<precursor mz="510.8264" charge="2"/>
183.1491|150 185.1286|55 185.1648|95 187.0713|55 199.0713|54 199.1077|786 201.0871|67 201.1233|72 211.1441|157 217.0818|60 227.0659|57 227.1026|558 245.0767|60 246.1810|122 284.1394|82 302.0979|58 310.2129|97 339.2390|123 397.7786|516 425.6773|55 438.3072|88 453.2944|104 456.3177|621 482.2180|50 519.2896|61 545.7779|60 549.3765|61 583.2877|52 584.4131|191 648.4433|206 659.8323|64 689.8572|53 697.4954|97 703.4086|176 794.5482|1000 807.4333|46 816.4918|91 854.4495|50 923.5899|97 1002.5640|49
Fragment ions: 183.1491 is internal PL-28, 199.1077 is a(2), 211.1441 is internal PL, 227.1026 is b(2), 246.1810 is y(2), 310.2129 is internal PLV, 339.2390 is internal PLK, 397.7786 is y(7)(2+), 438.3072 is y(4)-18, 453.2944 is y(8)-18(2+), 456.3177 is y(4), 549.3765 is internal PLKPL, 584.4131 is y(5), 648.4433 is internal PLKPLV, 697.4954 is y(6), 794.5482 is y(7), 923.5899 is y(8)
Plausible peptides:
* PEPLKPLVK - 99%
PTMs: none
Molecular formula: C49H85N11O12
Explained intensity: 77%
Protein's organism: Chlorobaculum tepidum
Neutral mass: 1019.638 Da
Peptide ends: one end was not made by the enzyme
Residues the ladder does not order: P6-L7, V8-K9

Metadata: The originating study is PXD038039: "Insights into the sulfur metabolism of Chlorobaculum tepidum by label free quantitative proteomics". Sample species: Chlorobaculum tepidum TLS. Sample conditions: material: whole cell lysate; time: 20 hours post incubation. Digestion of the proteins employed trypsin. Which fragmentation method? HCD.